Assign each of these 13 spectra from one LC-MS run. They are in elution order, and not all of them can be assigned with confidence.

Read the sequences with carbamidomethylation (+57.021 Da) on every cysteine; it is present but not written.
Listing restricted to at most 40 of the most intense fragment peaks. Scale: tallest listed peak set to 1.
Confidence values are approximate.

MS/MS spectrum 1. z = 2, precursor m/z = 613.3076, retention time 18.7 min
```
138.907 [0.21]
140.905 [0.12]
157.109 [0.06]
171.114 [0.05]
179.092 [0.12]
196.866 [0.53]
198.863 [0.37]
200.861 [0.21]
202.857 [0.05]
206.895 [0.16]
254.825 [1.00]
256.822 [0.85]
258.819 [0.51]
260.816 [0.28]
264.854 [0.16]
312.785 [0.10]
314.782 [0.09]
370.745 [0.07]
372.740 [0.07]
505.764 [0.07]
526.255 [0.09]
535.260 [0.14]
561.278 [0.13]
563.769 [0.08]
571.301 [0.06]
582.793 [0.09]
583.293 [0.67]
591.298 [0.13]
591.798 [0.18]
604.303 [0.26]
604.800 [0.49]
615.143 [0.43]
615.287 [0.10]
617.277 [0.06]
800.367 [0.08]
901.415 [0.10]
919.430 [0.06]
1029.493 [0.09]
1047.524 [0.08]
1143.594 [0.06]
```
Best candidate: EFDEPFLATR as its M+1 isotope - very weak; alternatively KEYNDWLEK as its M+1 isotope - very weak
Another sequence also explains some of the peaks.
Precursor neutral mass: 1224.601 Da (M+1 peak)
Explained peaks under the best match:
y1-H2O: 157.11

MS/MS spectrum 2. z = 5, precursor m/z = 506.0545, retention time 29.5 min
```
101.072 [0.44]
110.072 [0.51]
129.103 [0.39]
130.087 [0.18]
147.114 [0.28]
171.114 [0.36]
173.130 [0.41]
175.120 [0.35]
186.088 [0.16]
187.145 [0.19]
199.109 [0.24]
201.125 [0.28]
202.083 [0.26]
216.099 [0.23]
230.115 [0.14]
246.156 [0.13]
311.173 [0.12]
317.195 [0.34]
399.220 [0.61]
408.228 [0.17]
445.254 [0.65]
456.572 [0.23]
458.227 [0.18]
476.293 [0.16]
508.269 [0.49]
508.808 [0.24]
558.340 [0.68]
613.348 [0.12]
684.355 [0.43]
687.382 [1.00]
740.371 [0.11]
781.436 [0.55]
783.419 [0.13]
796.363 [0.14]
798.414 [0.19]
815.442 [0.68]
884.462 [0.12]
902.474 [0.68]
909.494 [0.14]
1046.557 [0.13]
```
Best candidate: SNSNSANALTPTPSHHQPAHSITR as its M+1 isotope - strong
Monoisotopic mass: 2524.2167 Da | Share of listed intensity explained: 25% | Precursor neutral mass: 2525.236 Da (M+1 peak) | Residues whose order the peaks leave open: S1-N2, S3-T12, P13-H15, P18-A19, H20-T23
Explained peaks:
imm. Q: 101.07
imm. H: 110.07
y1: 175.12
b2: 202.08
y12+++: 456.57
y5: 613.35
y12++: 684.36
y7: 781.44
y8: 909.49
y9: 1046.56

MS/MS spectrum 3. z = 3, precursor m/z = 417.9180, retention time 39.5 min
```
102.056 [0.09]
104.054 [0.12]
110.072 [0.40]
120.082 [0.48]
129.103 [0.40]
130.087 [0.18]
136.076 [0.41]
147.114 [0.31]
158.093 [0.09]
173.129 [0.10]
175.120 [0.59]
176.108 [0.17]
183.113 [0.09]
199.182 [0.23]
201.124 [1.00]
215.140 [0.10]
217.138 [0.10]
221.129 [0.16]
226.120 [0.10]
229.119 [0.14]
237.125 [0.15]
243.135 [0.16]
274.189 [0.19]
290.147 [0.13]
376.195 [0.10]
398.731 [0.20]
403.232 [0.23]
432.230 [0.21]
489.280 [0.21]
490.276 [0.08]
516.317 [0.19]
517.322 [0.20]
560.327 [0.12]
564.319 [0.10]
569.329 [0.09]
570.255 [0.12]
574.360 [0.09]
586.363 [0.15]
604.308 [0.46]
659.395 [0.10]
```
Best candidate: ILEVHVKPGMK as its M+1 isotope - very strong
Monoisotopic mass: 1249.7217 Da | Share of listed intensity explained: 29% | Precursor neutral mass: 1250.732 Da (M+1 peak) | Residues whose order the peaks leave open: L2-V4, P8-M10
Explained peaks:
imm. E: 102.06
imm. M: 104.05
imm. H: 110.07
y1-H2O: 129.10
y1-NH3: 130.09
y1: 147.11
a2: 199.18
y7++: 398.73
y4: 432.23
y5: 560.33
y10++: 569.33
y6: 659.40

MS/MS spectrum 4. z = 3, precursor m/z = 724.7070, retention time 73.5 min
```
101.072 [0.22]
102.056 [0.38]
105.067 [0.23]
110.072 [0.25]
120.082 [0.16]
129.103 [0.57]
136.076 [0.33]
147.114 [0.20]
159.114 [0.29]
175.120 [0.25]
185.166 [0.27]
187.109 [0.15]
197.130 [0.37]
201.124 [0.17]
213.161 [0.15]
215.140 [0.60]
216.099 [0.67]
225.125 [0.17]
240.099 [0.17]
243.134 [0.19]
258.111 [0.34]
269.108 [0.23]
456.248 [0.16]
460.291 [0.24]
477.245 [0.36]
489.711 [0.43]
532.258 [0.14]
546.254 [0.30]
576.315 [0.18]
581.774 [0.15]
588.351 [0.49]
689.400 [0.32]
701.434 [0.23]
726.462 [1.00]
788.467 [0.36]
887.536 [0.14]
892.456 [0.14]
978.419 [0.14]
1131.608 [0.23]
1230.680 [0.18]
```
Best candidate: ELEQENLEKDNQIQALTR as its M+1 isotope - strong
Monoisotopic mass: 2170.0866 Da | Share of listed intensity explained: 24% | Precursor neutral mass: 2171.099 Da (M+1 peak) | Residues whose order the peaks leave open: E1-L2, E3-Q12, A15-T17
Explained peaks:
imm. Q: 101.07
a1: 102.06
y1: 175.12
a2: 215.14
b2-H2O: 225.13
b2: 243.13
y4: 460.29
y5: 588.35
y6: 701.43

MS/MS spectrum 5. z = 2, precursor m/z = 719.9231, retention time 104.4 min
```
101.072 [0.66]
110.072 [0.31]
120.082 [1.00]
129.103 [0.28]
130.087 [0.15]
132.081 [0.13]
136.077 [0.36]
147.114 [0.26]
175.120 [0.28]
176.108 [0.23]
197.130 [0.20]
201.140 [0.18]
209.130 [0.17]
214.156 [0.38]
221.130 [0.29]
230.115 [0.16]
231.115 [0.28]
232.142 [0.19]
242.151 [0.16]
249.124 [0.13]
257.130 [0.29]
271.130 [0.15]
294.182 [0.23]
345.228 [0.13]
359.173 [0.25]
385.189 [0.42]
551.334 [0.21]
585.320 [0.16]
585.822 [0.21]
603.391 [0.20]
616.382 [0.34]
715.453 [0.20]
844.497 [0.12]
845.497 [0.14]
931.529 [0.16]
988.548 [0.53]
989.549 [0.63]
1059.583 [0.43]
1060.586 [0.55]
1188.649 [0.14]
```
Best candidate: QLIDINHPLVFK as its M+2 isotope - very weak
Precursor neutral mass: 1437.832 Da (M+2 peak)
Explained peaks:
a1: 101.07
imm. H: 110.07
imm. F: 120.08
y1-H2O: 129.10
y1-NH3: 130.09
y1: 147.11
a2: 214.16
b2: 242.15
y2: 294.18
y5: 603.39

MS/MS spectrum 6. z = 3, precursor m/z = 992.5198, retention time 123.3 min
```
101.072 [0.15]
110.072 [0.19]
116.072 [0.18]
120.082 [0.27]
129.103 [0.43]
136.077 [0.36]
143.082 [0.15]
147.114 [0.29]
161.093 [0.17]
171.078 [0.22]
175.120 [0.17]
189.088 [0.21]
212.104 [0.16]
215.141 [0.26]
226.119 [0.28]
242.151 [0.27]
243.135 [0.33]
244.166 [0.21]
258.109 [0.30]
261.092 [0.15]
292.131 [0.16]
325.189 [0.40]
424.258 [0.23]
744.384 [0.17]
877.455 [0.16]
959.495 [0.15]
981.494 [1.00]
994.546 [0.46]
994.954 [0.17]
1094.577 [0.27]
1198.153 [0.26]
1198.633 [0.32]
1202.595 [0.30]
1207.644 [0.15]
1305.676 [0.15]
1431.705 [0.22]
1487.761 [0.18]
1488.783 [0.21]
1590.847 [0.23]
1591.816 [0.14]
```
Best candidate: STSSGSAPLSEHLKPLLESEYQEIIEK as its M+3 isotope - weak
Precursor neutral mass: 2974.538 Da (M+3 peak)
Explained peaks:
imm. Q: 101.07
imm. H: 110.07
y1-H2O: 129.10
imm. Y: 136.08
y1: 147.11
a2: 161.09
b2-H2O: 171.08
b2: 189.09
b3-H2O: 258.11
y20++: 1198.15
y23++: 1305.68
y13: 1590.85

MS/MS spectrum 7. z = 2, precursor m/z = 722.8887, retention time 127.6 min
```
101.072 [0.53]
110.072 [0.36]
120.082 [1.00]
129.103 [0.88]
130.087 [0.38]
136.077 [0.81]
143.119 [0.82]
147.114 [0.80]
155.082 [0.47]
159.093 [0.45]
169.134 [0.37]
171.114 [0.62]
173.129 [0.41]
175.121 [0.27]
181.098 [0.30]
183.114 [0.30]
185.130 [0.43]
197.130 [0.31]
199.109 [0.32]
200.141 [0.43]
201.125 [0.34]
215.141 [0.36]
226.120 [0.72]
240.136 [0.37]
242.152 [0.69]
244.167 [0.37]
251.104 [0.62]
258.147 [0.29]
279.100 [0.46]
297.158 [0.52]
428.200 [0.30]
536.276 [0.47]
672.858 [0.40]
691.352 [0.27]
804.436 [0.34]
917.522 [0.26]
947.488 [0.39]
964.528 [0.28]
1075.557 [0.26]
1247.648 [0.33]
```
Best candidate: VPGAAMIICELAAK as its M+1 isotope - strong
Monoisotopic mass: 1442.7625 Da | Share of listed intensity explained: 36% | Precursor neutral mass: 1443.763 Da (M+1 peak) | Residues whose order the peaks leave open: G3-M6, C9-A13
Explained peaks:
y1-H2O: 129.10
y1-NH3: 130.09
y1: 147.11
a2: 169.13
b2: 197.13
y2-H2O: 200.14
y2-NH3: 201.13
internal PGA: 226.12
internal PGAA: 297.16
internal PGAAM: 428.20
y13++: 672.86
y6: 691.35
y7: 804.44
y8: 917.52
y12: 1247.65

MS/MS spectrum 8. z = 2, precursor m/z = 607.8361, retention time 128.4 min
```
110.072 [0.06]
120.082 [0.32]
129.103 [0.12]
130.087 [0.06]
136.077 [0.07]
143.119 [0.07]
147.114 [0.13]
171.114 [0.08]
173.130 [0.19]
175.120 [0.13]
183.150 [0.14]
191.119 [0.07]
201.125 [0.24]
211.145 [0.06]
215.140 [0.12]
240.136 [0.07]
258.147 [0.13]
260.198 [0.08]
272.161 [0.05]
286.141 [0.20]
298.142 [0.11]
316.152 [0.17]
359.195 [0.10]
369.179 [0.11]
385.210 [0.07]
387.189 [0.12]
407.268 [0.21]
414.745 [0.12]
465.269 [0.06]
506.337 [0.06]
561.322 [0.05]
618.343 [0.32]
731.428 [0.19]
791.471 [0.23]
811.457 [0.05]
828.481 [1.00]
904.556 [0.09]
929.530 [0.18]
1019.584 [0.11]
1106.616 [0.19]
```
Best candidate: N[Deamidated]GITPLGALMAR - strong
Monoisotopic mass: 1213.6489 Da | Share of listed intensity explained: 55% | Precursor neutral mass: 1213.658 Da | Residues whose order the peaks leave open: N1-I3, A8-A11
Explained peaks:
internal GI-CO: 143.12
internal GI: 171.11
y1: 175.12
internal PL-CO: 183.15
internal PL: 211.15
internal IT: 215.14
a3: 258.15
internal GIT: 272.16
b3: 286.14
a4: 359.20
b4-H2O: 369.18
b4: 387.19
y8++: 414.75
y9++: 465.27
y5: 561.32
y6: 618.34
y7: 731.43
y8-NH3: 811.46
y8: 828.48
y9: 929.53

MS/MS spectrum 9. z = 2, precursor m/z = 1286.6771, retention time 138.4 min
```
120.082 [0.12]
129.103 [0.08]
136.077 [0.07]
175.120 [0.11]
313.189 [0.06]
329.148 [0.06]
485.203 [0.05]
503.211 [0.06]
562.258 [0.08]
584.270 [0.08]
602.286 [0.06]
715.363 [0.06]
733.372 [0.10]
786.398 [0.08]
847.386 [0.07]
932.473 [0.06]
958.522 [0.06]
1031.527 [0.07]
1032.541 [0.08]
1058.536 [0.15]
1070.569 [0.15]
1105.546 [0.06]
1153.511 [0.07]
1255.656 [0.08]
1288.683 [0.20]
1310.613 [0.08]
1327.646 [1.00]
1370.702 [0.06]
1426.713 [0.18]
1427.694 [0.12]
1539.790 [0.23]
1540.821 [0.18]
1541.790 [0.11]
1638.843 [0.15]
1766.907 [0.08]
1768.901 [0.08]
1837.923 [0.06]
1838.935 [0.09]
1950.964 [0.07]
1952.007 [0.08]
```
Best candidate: TGSTSSVLAQVLVPGDLVHFSQGDR as its M+2 isotope - strong
Monoisotopic mass: 2569.3136 Da | Share of listed intensity explained: 63% | Precursor neutral mass: 2571.340 Da (M+2 peak) | Residues whose order the peaks leave open: T1-L8, P14-D16, L17-F20, S21-D24
Explained peaks:
imm. F: 120.08
y1: 175.12
internal LAQ: 313.19
b4-H2O: 329.15
b6-H2O: 503.21
y5: 562.26
b7-H2O: 602.29
b8-H2O: 715.36
b8: 733.37
b9-H2O: 786.40
b10: 932.47
b11: 1031.53
y9: 1058.54
y12-NH3: 1310.61
y12: 1327.65
y13: 1426.71
y14: 1539.79
y15: 1638.84
y16: 1766.91
y17: 1837.92
y17 13C: 1838.94

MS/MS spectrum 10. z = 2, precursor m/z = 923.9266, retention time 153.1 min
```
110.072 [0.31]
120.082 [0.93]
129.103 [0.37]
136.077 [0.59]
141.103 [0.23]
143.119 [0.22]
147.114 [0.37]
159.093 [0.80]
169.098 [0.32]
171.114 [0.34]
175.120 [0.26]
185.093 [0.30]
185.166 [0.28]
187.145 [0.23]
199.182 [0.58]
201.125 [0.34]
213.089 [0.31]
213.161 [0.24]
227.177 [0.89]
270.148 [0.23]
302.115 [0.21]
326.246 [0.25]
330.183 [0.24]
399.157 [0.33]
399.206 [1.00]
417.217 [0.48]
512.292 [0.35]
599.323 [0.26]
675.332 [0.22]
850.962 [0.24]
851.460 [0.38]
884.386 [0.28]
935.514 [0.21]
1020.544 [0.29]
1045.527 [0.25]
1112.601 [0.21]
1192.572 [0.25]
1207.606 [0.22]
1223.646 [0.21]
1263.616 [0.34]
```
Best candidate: DPWECLADALGNDELK as its M+1 isotope - weak
Precursor neutral mass: 1845.839 Da (M+1 peak)
Explained peaks:
y1-H2O: 129.10
y1: 147.11
imm. W: 159.09
a2: 185.09
b2: 213.09
y6: 675.33
y10: 1045.53

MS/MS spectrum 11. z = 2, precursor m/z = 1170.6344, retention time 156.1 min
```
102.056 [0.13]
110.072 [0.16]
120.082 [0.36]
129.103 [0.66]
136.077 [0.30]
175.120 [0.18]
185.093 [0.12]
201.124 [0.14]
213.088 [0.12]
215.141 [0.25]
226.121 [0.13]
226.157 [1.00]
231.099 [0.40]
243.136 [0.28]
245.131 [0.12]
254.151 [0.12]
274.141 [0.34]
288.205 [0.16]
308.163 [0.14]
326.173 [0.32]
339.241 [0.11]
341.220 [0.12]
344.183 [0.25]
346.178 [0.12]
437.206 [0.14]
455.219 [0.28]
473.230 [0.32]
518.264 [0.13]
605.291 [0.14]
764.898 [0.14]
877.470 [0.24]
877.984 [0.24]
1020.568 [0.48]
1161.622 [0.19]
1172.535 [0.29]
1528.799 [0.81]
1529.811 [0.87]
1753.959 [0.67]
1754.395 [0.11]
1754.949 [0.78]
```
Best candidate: ELTELPKPFTYPLFAVNFGR as its M+1 isotope - strong
Monoisotopic mass: 2338.2362 Da | Share of listed intensity explained: 74% | Precursor neutral mass: 2339.254 Da (M+1 peak) | Residues whose order the peaks leave open: E1-L2, P6-K7, P8-Y11, P12-L13, F14-G19
Explained peaks:
a1: 102.06
imm. F: 120.08
imm. Y: 136.08
y1: 175.12
internal TE-H2O: 213.09
a2: 215.14
internal PK: 226.16
internal TE: 231.10
b2: 243.14
internal PF: 245.13
b3-H2O: 326.17
internal LPK: 339.24
b3: 344.18
internal PFT: 346.18
b4-H2O: 455.22
b4: 473.23
y13++: 764.90
y15++: 877.47
y9: 1020.57
parent-NH3++: 1161.62
y13: 1528.80
b13: 1529.81
y15: 1753.96
y15 13C: 1754.95

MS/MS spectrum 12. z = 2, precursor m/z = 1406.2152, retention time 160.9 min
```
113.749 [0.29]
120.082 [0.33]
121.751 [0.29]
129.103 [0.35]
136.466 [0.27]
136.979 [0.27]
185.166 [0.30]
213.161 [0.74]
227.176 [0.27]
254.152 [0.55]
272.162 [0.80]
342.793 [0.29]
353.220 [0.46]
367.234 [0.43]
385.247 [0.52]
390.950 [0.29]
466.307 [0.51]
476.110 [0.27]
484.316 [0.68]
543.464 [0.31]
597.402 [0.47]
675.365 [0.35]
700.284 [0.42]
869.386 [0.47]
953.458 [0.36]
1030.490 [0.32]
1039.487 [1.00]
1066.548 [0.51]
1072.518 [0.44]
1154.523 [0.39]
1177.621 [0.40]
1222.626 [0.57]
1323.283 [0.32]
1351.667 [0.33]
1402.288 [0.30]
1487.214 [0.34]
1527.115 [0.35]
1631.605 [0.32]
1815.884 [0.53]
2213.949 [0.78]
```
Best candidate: LVISALPGESEAEYEGVLYDAEQSLK as its M+1 isotope - strong
Monoisotopic mass: 2809.3909 Da | Share of listed intensity explained: 43% | Precursor neutral mass: 2810.416 Da (M+1 peak) | Residues whose order the peaks leave open: L1-V2, I3-A5, P7-G8, E9-Y14, G16-V17, Y19-D20, A21-K26
Explained peaks:
y1-H2O: 129.10
a2: 185.17
b2: 213.16
internal ISA-H2O: 254.15
internal ISA: 272.16
internal ISAL: 385.25
b5-H2O: 466.31
b5: 484.32
b6: 597.40
y6: 675.37
y8: 953.46
y18++: 1030.49
y9: 1066.55
y11: 1222.63
y12: 1351.67

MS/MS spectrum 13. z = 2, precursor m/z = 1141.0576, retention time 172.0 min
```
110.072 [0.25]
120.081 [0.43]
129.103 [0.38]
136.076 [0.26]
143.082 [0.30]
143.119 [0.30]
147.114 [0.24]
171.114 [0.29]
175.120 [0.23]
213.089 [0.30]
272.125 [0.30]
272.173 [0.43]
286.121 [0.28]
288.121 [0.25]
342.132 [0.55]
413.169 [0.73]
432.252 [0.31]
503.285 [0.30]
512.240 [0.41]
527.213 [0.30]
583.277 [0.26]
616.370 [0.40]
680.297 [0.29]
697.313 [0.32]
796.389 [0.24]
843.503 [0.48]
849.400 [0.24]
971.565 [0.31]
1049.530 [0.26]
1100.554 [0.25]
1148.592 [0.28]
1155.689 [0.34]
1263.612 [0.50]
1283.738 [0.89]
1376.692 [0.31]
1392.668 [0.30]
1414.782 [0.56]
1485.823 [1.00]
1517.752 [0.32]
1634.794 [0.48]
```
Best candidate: AAEFNIELEDVSITHMTFGR as its M+1 isotope - strong
Monoisotopic mass: 2279.0892 Da | Share of listed intensity explained: 24% | Precursor neutral mass: 2280.101 Da (M+1 peak) | Residues whose order the peaks leave open: F4-I6, E7-L8, S12-I13, T14-G19
Explained peaks:
imm. H: 110.07
imm. F: 120.08
b2: 143.08
y1: 175.12
b3: 272.13
y7: 849.40
y9: 1049.53
y10: 1148.59
y11: 1263.61
y12: 1392.67
y14: 1634.79

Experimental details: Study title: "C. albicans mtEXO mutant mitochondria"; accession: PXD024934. The sample material stems from Candida albicans. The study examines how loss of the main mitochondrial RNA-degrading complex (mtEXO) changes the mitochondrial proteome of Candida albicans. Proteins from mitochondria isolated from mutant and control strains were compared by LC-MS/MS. Sample details: material: isolated mitochondria; extract: FASP trypsin digest. Peptides were generated by digestion with trypsin. Peptides were fragmented with HCD and the spectra were recorded on LTQ Orbitrap Elite.